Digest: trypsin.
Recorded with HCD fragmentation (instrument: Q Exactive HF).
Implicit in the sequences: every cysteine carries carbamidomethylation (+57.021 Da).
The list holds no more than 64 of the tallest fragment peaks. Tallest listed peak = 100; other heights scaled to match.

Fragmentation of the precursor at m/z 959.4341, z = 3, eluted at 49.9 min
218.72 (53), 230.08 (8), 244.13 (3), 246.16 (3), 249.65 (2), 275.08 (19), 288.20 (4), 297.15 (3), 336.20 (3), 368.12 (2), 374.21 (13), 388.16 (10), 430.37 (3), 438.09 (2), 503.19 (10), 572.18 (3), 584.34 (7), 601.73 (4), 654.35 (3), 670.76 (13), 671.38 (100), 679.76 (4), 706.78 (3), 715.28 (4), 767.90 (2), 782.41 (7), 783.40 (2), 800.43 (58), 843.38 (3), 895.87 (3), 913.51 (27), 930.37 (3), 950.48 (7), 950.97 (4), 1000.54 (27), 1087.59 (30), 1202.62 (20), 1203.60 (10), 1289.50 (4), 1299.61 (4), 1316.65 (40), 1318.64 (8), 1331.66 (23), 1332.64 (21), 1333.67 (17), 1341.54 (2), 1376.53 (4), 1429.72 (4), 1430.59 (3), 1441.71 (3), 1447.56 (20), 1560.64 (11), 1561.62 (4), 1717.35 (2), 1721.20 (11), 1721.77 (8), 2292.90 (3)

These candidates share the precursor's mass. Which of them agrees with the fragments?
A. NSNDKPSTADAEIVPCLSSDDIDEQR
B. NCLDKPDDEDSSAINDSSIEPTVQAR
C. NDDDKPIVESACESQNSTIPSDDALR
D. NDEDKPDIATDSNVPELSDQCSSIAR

B, that is, NCLDKPDDEDSSAINDSSIEPTVQAR. b and y ions matched: 0 for A, 20 for B, 4 for C and 2 for D.

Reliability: high
Matched peaks: int ND at 230.08; int DK at 244.13; y2 at 246.16; b2 at 275.08; y6++ at 336.20; y3 at 374.21; b3 at 388.16; b4 at 503.19; b10++ at 601.73; y6-NH3 at 654.35; y6 at 671.38; b12-H2O++ at 679.76; b13-H2O++ at 715.28; y7-H2O at 782.41; y7-NH3 at 783.40; y7 at 800.43; b7 at 843.38; y8 at 913.51; b17-NH3++ at 930.37; y9 at 1000.54; y10 at 1087.59; y11 at 1202.62; b11 at 1289.50; y12-NH3 at 1299.61; y12 at 1316.65; b12 at 1376.53; y13 at 1429.72; b13 at 1447.56; b14 at 1560.64